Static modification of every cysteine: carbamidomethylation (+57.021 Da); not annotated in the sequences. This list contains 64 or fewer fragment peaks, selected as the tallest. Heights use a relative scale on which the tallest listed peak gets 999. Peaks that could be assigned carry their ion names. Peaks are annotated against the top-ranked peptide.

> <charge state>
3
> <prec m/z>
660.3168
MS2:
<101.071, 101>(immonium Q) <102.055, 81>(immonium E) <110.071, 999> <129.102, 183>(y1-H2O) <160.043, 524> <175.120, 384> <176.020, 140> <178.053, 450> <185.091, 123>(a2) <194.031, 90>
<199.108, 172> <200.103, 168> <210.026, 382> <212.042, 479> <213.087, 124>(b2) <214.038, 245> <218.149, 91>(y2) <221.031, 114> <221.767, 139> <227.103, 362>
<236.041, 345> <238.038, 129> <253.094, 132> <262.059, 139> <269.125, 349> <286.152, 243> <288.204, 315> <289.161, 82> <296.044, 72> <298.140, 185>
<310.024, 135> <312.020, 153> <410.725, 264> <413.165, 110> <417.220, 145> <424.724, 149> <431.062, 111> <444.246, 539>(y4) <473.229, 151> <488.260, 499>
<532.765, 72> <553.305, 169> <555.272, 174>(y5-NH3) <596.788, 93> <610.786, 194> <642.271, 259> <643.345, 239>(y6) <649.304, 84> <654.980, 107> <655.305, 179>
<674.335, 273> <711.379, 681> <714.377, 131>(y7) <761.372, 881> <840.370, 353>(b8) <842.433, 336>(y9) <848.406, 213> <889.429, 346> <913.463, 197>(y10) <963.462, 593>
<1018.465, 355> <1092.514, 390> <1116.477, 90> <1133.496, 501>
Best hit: DPSKPDAEPEAGAAAQPEAK (probable, 90%)
Calculated monoisotopic mass: 1977.9280 Da
Precursor error: +0.3 ppm
Explained intensity: 16%
Bonds covered: 8 of 19
Precursor neutral mass: 1977.929 Da
Order not shown by the fragments: D1-P2, S3-E8, P9-E10, G12-A13, A15-Q16, P17-E18, A19-K20

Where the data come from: The digest was prepared with trypsin. These spectra were measured on Orbitrap Fusion. Note that fragments of known charge are reported as if singly charged.